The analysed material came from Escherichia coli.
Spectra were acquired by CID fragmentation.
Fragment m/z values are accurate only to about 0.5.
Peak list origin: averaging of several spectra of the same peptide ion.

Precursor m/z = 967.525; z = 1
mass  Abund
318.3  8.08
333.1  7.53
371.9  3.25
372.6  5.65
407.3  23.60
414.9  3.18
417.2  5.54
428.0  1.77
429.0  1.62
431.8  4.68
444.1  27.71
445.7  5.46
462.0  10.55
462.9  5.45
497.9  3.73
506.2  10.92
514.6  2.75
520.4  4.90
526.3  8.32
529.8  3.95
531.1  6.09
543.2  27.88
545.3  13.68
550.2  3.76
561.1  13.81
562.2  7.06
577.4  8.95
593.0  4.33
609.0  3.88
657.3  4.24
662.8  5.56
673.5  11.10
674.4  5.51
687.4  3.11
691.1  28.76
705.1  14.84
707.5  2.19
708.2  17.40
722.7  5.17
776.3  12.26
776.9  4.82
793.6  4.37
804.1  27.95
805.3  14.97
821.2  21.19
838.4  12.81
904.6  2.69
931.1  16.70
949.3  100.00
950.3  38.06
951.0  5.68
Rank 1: ENFAVFLK [0.99]
Elemental formula: C47H70N10O12; Calculated monoisotopic mass: 966.5175 Da; Cleavages seen: 6 of 7; Protein match: Mannonate dehydratase (uxuA, P24215); Order not fixed by the main ion series: N2-F3
Interpreted peaks: 949.3 -> p-H2O, 543.2 -> b(5)-H2O, 444.1 -> b(4)-H2O, 407.3 -> y(3), 821.2 -> b(7), 708.2 -> b(6), 561.1 -> b(5), 838.4 -> y(7), 506.2 -> y(4), 462.0 -> b(4), 577.4 -> y(5)